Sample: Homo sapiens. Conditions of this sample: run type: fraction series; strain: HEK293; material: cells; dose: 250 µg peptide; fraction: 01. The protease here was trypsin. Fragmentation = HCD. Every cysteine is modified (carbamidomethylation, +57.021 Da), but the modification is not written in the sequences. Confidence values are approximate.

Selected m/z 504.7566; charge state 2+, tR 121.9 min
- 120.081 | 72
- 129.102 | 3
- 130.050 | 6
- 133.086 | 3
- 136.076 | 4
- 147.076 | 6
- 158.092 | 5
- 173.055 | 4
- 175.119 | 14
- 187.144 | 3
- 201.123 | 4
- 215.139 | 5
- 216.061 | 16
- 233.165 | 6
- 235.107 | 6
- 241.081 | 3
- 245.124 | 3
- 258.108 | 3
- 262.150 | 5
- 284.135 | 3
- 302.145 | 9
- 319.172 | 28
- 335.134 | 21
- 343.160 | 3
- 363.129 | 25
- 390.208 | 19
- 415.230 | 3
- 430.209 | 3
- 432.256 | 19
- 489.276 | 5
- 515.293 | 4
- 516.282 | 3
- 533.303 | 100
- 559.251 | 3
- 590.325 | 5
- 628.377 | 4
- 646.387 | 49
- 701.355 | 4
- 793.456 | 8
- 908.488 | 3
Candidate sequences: {"(carb)-GDFITIGSR": "confident"}
Modified residues: carbamylation on the N-terminus; Molecular formula: C43H69N13O15; Monoisotopic mass: 1007.5036 Da; Share of listed intensity explained: 81%; Cleavages seen: 8 of 8; Protein: Acylglycerol kinase, mitochondrial (AGK, Q53H12); Protein positions: 343-351; Order not shown by the fragments: none
Fragment matches: y1 = 175.119, y2 = 262.150, y3 = 319.172, y4 = 432.256, y5 = 533.303, y6 = 646.387, y7 = 793.456, y8 = 908.488, b2 = 216.061, b3 = 363.129, y1-NH3 = 158.092, y2-NH3 = 245.124, y3-NH3 = 302.145, y4-NH3 = 415.230, y5-H2O = 515.293, y5-NH3 = 516.282, y6-H2O = 628.377, b5-H2O = 559.251, a3 = 335.134, int IT-CO = 187.144, int IT = 215.139, Imm-F = 120.081